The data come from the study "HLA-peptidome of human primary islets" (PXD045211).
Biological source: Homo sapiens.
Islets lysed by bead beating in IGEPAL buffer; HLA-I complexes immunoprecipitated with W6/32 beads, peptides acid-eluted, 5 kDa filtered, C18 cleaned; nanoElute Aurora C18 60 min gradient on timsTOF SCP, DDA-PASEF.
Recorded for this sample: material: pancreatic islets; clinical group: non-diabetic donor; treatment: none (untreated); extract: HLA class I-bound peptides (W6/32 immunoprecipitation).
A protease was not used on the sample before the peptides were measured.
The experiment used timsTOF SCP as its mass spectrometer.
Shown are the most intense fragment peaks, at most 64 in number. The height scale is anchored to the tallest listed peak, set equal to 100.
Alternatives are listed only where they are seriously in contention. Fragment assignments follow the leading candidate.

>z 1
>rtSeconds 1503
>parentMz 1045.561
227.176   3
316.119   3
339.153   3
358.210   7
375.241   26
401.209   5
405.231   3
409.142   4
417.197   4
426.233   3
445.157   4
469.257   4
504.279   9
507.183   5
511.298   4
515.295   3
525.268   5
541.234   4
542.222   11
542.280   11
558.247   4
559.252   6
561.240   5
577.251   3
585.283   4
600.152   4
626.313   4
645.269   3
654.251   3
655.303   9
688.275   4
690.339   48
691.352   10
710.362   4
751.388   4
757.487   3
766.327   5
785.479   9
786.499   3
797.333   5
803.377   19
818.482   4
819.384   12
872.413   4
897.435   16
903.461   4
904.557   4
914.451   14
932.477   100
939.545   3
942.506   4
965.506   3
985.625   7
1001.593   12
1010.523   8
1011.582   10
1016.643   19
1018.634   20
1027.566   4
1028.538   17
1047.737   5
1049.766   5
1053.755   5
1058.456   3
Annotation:
375.241	y3
504.279	y4
690.339	y6
819.384	y7
932.477	y8
227.176	b2
542.280	b5
914.451	b8
897.435	b8-17
1027.566	precursor-18
1028.538	precursor-17
316.119	internal-EGE
445.157	internal-EGEE
691.352	y6 M+1
Sequence: LLEGEESRL
Probability correct: 75%
Close rivals: LLEGEESRI (prob. 25%)
The I/L forms fit the peaks equally well.